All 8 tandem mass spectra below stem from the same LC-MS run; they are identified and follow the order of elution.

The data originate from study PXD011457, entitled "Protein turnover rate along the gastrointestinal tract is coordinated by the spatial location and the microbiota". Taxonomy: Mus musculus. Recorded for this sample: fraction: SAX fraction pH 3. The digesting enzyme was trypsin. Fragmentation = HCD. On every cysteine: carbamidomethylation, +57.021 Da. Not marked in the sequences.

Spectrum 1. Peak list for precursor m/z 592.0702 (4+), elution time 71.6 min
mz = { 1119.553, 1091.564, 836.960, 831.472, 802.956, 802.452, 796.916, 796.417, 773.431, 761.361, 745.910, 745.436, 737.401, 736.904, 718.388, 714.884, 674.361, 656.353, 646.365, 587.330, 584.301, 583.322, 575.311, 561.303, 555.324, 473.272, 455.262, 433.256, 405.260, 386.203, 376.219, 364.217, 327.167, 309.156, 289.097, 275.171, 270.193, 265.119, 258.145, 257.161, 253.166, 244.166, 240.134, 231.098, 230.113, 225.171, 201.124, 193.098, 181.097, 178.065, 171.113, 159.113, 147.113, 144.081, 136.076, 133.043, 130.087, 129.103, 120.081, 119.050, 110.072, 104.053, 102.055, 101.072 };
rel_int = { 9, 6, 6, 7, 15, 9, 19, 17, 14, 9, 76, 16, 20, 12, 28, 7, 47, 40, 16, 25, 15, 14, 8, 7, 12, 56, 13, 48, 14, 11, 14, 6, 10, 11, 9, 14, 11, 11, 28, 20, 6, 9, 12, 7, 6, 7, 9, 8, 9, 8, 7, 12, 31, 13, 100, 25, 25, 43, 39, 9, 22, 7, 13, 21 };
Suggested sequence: RLYPGSVYGRLIDLCQPTQK with an M+1 precursor
Chance of being right: 99%
Peak labels: 101.07 -> imm Q | 129.10 -> y1-18 | 130.09 -> y1-17 | 133.04 -> imm C(cam) | 136.08 -> imm Y | 147.11 -> y1 | 230.11 -> internal-TQ | 253.17 -> b2-17 | 257.16 -> y2-18 | 258.15 -> y2-17 | 270.19 -> b2 | 275.17 -> y2 | 289.10 -> internal-CQ | 309.16 -> internal-QPT-18 | 327.17 -> internal-QPT | 376.22 -> y3 | 405.26 -> a3 | 433.26 -> b3 | 455.26 -> y4-18 | 473.27 -> y4 | 575.31 -> b10^2 | 583.32 -> y5-18 | 584.30 -> y5-17 | 587.33 -> b5 | 646.37 -> a6 | 656.35 -> b6-18 | 674.36 -> b6 | 714.88 -> y12^2 | 736.90 -> b13-18^2 | 737.40 -> b13-17^2 | 745.44 -> a7 | 745.91 -> b13^2 | 761.36 -> y6 | 773.43 -> b7 | 796.42 -> y13^2 | 796.92 -> y13^2 13C | 802.45 -> b14^2 | 802.96 -> b14^2 13C

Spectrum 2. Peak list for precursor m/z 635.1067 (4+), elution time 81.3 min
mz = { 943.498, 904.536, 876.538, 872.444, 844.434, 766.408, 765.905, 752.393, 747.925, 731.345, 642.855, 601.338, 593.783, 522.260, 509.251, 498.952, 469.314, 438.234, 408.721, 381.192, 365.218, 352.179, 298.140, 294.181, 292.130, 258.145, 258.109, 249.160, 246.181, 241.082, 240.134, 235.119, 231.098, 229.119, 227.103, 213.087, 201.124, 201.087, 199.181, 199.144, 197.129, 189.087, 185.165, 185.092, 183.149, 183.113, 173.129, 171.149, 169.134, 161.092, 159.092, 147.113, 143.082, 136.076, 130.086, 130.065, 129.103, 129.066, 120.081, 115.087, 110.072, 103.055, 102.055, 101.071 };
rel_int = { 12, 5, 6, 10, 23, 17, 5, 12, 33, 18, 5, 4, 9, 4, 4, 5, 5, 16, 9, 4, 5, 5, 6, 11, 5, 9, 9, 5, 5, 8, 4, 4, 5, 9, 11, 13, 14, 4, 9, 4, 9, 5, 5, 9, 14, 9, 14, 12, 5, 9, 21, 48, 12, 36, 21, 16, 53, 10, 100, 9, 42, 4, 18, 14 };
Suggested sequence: DGPPHQVLVVPLHSRISLPEAFK with an M+1 precursor
Chance of being right: 90%
Peak labels: 101.07 -> imm Q | 102.06 -> imm E | 110.07 -> imm H | 120.08 -> imm F | 129.10 -> y1-18 | 130.09 -> y1-17 | 147.11 -> y1 | 183.11 -> y3^2 | 294.18 -> y2 | 298.14 -> internal-PEA | 365.22 -> y3 | 498.95 -> y13^3 | 642.86 -> y11^2 | 731.35 -> b7 | 747.93 -> y13^2 | 844.43 -> b8 | 943.50 -> b9

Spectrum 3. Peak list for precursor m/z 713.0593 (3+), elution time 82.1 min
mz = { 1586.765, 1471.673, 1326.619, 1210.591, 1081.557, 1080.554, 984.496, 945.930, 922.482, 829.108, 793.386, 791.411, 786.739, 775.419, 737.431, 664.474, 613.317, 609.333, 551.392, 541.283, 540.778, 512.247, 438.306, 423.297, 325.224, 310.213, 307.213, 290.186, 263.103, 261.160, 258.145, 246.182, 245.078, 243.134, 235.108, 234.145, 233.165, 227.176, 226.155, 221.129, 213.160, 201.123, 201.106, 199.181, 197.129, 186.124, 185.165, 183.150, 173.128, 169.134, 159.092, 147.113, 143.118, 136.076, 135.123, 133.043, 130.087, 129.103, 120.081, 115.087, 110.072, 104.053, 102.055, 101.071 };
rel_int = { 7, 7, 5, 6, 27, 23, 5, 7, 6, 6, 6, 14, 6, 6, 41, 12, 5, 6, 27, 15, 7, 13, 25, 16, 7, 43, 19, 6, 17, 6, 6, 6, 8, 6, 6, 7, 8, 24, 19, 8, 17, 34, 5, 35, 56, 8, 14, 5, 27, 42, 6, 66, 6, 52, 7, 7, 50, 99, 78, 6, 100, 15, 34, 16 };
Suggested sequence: KPVIIIFDEPMDIRSAYK with an M+2 precursor
Chance of being right: 90%
Peak labels: 102.06 -> imm E | 104.05 -> imm M | 120.08 -> imm F | 129.10 -> y1-18 | 130.09 -> y1-17 | 136.08 -> imm Y | 147.11 -> y1 | 226.16 -> b2 | 307.21 -> b3-18 | 310.21 -> internal-PVI | 325.22 -> b3 | 423.30 -> internal-PVII | 438.31 -> b4 | 540.78 -> y9^2 | 541.28 -> y9^2 13C | 551.39 -> b5 | 613.32 -> internal-PMDIR | 664.47 -> b6 | 737.43 -> y6 | 1080.55 -> y9 | 1081.56 -> y9 13C

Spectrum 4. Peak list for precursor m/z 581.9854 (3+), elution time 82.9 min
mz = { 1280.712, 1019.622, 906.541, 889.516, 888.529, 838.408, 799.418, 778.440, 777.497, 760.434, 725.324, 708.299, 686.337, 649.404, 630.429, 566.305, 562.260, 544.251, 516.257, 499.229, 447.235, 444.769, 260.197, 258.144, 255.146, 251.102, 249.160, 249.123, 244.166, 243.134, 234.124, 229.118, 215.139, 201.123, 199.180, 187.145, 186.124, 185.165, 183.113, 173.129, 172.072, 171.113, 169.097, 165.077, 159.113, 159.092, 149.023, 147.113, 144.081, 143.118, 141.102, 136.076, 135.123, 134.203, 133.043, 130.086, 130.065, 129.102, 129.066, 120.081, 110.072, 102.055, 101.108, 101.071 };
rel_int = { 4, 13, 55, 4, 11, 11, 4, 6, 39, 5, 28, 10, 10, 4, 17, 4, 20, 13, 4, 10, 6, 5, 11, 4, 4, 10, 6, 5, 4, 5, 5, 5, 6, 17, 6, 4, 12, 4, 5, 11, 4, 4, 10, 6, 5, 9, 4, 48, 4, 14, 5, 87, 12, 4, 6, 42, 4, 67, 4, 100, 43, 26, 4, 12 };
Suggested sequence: KGNFN[Deamidated]YIEFTRILK
Chance of being right: 90%
Also possible: KGN[Deamidated]FNYIEFTRILK, 5%
Positional isomers that this scan does not fully resolve.
Peak labels under the best match: 101.11 -> a1 | 102.06 -> imm E | 120.08 -> imm F | 129.10 -> y1-18 | 130.09 -> y1-17 | 136.08 -> imm Y | 147.11 -> y1 | 169.10 -> b2-17 | 172.07 -> internal-GN | 186.12 -> b2 | 187.15 -> y3^2 | 215.14 -> internal-IE-28 | 243.13 -> internal-IE | 249.12 -> internal-FT | 260.20 -> y2 | 444.77 -> y7-18^2 | 447.24 -> b4 | 544.25 -> b5-18 | 562.26 -> b5 | 630.43 -> y5 | 686.34 -> b11^2 | 708.30 -> b6-17 | 725.32 -> b6 | 777.50 -> y6 | 799.42 -> b13^2 | 838.41 -> b7 | 888.53 -> y7-18 | 889.52 -> y7-17 | 906.54 -> y7 | 1019.62 -> y8

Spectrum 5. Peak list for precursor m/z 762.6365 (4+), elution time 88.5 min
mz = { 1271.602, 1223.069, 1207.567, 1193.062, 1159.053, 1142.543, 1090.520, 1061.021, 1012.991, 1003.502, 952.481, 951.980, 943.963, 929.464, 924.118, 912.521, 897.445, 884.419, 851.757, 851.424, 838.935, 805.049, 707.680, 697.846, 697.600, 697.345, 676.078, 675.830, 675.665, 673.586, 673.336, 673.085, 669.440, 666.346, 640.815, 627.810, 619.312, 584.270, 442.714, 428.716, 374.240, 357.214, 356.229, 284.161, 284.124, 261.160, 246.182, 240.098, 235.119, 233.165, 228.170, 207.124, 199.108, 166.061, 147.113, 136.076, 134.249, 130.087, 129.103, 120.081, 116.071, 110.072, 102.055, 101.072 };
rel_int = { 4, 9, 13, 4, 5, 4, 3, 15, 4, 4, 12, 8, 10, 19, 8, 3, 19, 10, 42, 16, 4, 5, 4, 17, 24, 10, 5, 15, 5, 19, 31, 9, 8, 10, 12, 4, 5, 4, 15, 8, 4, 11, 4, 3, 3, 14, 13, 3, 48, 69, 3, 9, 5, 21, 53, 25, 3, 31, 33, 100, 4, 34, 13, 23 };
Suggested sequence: LFPHCGRLYPEGLAQLARADDYEQVK with an M+1 precursor
Chance of being right: 90%
Peak labels: 101.07 -> imm Q | 102.06 -> imm E | 110.07 -> imm H | 120.08 -> imm F | 129.10 -> y1-18 | 130.09 -> y1-17 | 136.08 -> imm Y | 147.11 -> y1 | 207.12 -> internal-PH-28 | 228.17 -> y2-18 | 233.17 -> a2 | 235.12 -> internal-PH | 246.18 -> y2 | 261.16 -> b2 | 284.12 -> internal-PEG | 356.23 -> y3-18 | 357.21 -> y3-17 | 374.24 -> y3 | 666.35 -> y5 | 673.09 -> y23^4 | 673.34 -> y23^4 13C | 673.59 -> y23^4 13C2 | 697.35 -> y24^4 | 697.60 -> y24^4 13C | 697.85 -> y24^4 13C2 | 838.94 -> y15^2 | 851.42 -> y22^3 | 851.76 -> y22^3 13C | 929.46 -> y24^3 | 951.98 -> y17^2 | 952.48 -> y17^2 13C

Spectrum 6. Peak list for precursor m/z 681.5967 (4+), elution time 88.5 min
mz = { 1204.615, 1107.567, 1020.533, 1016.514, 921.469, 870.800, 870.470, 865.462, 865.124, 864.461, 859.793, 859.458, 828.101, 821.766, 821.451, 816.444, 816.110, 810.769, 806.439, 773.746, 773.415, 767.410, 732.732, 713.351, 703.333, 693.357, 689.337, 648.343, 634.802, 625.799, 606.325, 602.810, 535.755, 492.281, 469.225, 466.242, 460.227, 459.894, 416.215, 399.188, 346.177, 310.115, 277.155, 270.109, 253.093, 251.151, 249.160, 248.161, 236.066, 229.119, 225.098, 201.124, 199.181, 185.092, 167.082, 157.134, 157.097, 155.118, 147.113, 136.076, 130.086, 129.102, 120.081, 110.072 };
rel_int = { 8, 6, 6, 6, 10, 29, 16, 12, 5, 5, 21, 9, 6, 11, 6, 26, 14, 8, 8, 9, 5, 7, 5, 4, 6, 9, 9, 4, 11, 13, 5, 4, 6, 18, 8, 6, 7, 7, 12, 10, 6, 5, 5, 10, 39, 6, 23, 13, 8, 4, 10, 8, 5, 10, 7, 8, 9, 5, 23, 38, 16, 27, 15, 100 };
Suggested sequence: DHGGIFSREAPTHLPSVDLSNPFTK with an M+1 precursor
Chance of being right: 99%
Peak labels: 110.07 -> imm H | 120.08 -> imm F | 129.10 -> y1-18 | 130.09 -> y1-17 | 147.11 -> y1 | 157.10 -> internal-PS-28 | 167.08 -> internal-PS-18 | 185.09 -> internal-PS | 201.12 -> internal-LS | 225.10 -> a2 | 229.12 -> internal-DL | 248.16 -> y2 | 251.15 -> internal-HL | 253.09 -> b2 | 310.12 -> b3 | 346.18 -> internal-PFT | 399.19 -> internal-EAPT | 469.23 -> b13^3 | 492.28 -> y4 | 535.76 -> b10^2 | 602.81 -> y11^2 | 606.33 -> y5 | 625.80 -> b12-18^2 | 634.80 -> b12^2 | 693.36 -> y6 | 703.33 -> b13^2 | 806.44 -> y7 | 921.47 -> y8 | 1020.53 -> y9 | 1107.57 -> y10 | 1204.62 -> y11

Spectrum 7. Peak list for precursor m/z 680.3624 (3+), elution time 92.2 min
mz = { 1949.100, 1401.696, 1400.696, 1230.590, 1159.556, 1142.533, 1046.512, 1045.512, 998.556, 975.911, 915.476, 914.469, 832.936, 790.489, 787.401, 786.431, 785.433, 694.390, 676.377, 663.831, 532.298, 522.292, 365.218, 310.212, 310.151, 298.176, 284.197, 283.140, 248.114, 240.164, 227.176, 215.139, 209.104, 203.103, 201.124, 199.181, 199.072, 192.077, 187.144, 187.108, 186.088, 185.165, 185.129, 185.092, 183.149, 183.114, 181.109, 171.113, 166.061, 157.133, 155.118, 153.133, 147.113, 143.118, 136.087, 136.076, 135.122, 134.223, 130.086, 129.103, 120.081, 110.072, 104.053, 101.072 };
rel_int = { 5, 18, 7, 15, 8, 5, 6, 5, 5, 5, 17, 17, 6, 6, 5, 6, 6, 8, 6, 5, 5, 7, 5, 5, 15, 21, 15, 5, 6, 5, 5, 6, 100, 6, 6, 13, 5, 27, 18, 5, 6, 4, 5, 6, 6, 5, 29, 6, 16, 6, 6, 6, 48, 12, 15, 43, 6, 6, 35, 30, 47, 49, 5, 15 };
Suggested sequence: AHTTLLGLANMETRYFAK with an M+2 precursor
Chance of being right: 99%
Peak labels: 104.05 -> imm M | 110.07 -> imm H | 120.08 -> imm F | 129.10 -> y1-18 | 130.09 -> y1-17 | 136.08 -> imm Y | 143.12 -> internal-LG-28 | 147.11 -> y1 | 157.13 -> internal-LA-28 | 171.11 -> internal-LG | 181.11 -> a2 | 183.11 -> y3^2 | 185.09 -> internal-TT-18 | 185.13 -> internal-LA | 186.09 -> internal-AN | 187.14 -> internal-TL-28 | 199.18 -> internal-LL-28 | 201.12 -> y2-17 | 203.10 -> internal-TT | 209.10 -> b2 | 215.14 -> internal-TL | 227.18 -> internal-LL | 284.20 -> internal-LLG | 310.15 -> b3 | 365.22 -> y3 | 663.83 -> y11-17^2 | 676.38 -> b7-18 | 694.39 -> b7 | 785.43 -> y6 | 786.43 -> y6 13C | 914.47 -> y7 | 915.48 -> y7 13C | 1045.51 -> y8 | 1046.51 -> y8 13C | 1142.53 -> y9-17 | 1159.56 -> y9 | 1230.59 -> y10 | 1400.70 -> y12 | 1401.70 -> y12 13C

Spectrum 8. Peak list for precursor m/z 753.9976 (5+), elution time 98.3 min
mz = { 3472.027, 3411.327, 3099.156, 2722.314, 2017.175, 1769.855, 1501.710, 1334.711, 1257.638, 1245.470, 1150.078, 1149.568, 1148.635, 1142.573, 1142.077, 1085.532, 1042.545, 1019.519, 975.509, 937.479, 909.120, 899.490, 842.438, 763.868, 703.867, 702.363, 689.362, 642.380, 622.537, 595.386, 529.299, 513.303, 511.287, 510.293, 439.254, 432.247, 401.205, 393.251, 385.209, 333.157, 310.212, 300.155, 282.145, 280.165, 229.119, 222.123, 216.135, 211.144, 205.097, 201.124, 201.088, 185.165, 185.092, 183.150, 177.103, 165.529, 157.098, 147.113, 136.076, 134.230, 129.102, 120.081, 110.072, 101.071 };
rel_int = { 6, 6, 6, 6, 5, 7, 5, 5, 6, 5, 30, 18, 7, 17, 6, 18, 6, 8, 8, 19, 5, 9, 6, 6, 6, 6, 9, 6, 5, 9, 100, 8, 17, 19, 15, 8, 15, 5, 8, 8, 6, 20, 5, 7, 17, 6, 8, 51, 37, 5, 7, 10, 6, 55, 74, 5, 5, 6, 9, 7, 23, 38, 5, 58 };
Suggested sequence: GFQPLVEALPSISKPHSTSTVRESSLQDMLPPSTK with an M+1 precursor
Chance of being right: 90%
Peak labels: 101.07 -> imm Q | 110.07 -> imm H | 120.08 -> imm F | 129.10 -> y1-18 | 147.11 -> y1 | 177.10 -> a2 | 205.10 -> b2 | 282.15 -> internal-PPS | 300.16 -> internal-VEA | 310.21 -> internal-PLV | 333.16 -> b3 | 385.21 -> internal-PSIS | 432.25 -> y4 | 439.25 -> internal-PLVE | 510.29 -> internal-PLVEA | 511.29 -> y5-18 | 513.30 -> internal-PSISK | 529.30 -> y5 | 642.38 -> y6 | 842.44 -> b8 | 937.48 -> y26^3 | 1149.57 -> y21^2 | 1150.08 -> y21^2 13C